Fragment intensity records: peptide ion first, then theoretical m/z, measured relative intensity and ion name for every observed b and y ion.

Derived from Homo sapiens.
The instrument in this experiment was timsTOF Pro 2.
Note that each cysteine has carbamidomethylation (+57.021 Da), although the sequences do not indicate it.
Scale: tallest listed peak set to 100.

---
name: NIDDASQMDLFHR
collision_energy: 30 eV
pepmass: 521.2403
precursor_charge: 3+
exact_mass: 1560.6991
ions:
  228.134: 69  # b2
  312.178: 73  # y2
  343.161: 50  # b3
  458.188: 81  # b4
  459.246: 71  # y3
  517.248: 72  # y8^2
  529.225: 38  # b5
  552.766: 68  # y9^2
  572.330: 100  # y4
  610.280: 46  # y10^2
  667.793: 63  # y11^2
  687.357: 69  # y5
  818.398: 36  # y6
  946.456: 50  # y7
  1033.488: 31  # y8

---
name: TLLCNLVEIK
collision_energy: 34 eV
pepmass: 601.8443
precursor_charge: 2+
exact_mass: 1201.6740
ions:
  215.139: 78  # b2
  260.197: 48  # y2
  389.239: 92  # y3
  488.254: 37  # b4
  488.308: 47  # y4
  601.392: 42  # y5
  602.297: 51  # b5
  715.381: 29  # b6
  715.435: 80  # y6
  814.449: 47  # b7
  875.466: 47  # y7
  988.550: 100  # y8
  1101.634: 35  # y9

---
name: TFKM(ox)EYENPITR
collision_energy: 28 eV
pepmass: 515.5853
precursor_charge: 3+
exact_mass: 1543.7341
ions:
  243.655: 74  # y4^2
  276.167: 42  # y2
  389.251: 44  # y3
  408.683: 61  # b6^2
  486.303: 100  # y4
  600.346: 88  # y5
  653.296: 28  # b5
  729.389: 23  # y6
  816.360: 36  # b6
  892.452: 29  # y7
  945.402: 30  # b7
  1059.445: 25  # b8

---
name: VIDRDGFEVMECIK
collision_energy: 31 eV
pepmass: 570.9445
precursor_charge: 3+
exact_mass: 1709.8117
ions:
  260.197: 42  # y2
  328.672: 100  # b6^2
  420.228: 42  # y3
  466.727: 59  # b8^2
  549.270: 48  # y4
  599.315: 34  # b5
  656.336: 48  # b6
  680.311: 62  # y5
  692.323: 33  # y11^2
  749.837: 96  # y12^2
  779.379: 14  # y6
  803.405: 38  # b7
  806.379: 78  # y13^2
  908.422: 72  # y7
  932.447: 58  # b8
  1031.516: 23  # b9

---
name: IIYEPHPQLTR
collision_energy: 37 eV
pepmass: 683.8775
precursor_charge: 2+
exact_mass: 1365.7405
ions:
  389.251: 100  # y3
  390.239: 41  # b3
  519.281: 97  # b4
  614.362: 68  # y5
  753.393: 76  # b6
  848.474: 87  # y7
  977.516: 60  # y8
  978.504: 81  # b8
  1140.580: 57  # y9
  1253.664: 42  # y10

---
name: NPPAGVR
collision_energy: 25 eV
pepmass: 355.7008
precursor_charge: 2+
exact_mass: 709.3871
ions:
  212.103: 50  # b2
  380.193: 48  # b4
  402.246: 53  # y4
  499.299: 36  # y5
  596.352: 100  # y6

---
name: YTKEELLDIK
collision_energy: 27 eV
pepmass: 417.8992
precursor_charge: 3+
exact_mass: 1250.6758
ions:
  260.197: 77  # y2
  375.224: 44  # y3
  488.308: 28  # y4
  494.290: 29  # y8^2
  522.256: 32  # b4
  553.292: 38  # b9^2
  601.392: 100  # y5
  651.298: 27  # b5
  730.435: 24  # y6
  764.383: 27  # b6
  859.477: 29  # y7
  987.572: 20  # y8

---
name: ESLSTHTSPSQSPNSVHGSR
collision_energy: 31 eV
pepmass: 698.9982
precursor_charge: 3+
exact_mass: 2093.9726
ions:
  427.217: 93  # y8^2
  534.763: 58  # y10^2
  626.805: 100  # y12^2
  655.305: 46  # b6
  720.845: 87  # y14^2
  756.375: 34  # y7
  820.382: 78  # b16^2
  839.898: 88  # y16^2
  853.427: 81  # y8
  1027.469: 43  # b10
  1155.550: 25  # y11

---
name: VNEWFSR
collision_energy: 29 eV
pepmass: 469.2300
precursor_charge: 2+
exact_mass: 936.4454
ions:
  343.161: 48  # b3
  409.219: 49  # y3
  595.299: 100  # y4
  724.341: 65  # y5
  838.384: 55  # y6

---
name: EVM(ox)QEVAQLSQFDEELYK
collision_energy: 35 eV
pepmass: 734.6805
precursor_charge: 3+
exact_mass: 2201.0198
ions:
  504.212: 100  # b4
  552.303: 51  # y4
  633.255: 77  # b5
  636.311: 73  # y10^2
  681.345: 38  # y5
  732.323: 94  # b6
  735.859: 54  # y12^2
  785.393: 58  # y13^2
  796.372: 91  # y6
  803.360: 61  # b7
  931.419: 34  # b8
  943.441: 72  # y7
  1044.503: 39  # b9
  1071.499: 87  # y8
  1158.531: 21  # y9
  1271.615: 80  # y10